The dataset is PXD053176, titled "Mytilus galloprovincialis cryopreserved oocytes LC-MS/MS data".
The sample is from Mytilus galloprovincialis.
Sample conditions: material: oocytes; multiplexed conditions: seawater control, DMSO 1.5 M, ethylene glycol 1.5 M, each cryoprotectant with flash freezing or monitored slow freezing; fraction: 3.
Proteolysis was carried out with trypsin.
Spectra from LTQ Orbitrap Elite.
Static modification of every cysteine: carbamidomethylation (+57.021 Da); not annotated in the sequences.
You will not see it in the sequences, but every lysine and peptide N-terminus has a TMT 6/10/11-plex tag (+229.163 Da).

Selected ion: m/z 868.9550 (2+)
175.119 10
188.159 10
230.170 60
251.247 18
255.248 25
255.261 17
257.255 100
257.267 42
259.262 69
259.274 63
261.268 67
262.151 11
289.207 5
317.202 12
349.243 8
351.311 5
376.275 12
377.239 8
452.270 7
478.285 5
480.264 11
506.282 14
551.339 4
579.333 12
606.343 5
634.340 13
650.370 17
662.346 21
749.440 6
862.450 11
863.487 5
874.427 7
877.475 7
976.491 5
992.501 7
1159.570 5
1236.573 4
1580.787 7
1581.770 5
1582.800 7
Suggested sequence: SYVAVNPDGTLESR - very strong, 99%
PTMs: only the fixed ones; Calculated mass: 1735.8944 Da; Matched intensity: 26%; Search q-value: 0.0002; Organism: Mytilus galloprovincialis; Measured neutral mass: 1735.895 Da; Order taken from the database: P7-D8, G9-E12
Fragment ions: 175.119 -> y(1), 230.170 -> whole tag, 262.151 -> y(2), 289.207 -> a(1), 317.202 -> b(1), 452.270 -> a(2), 480.264 -> b(2), 551.339 -> a(3), 579.333 -> b(3), 650.370 -> b(4), 662.346 -> y(6), 749.440 -> b(5), 863.487 -> b(6), 874.427 -> y(8)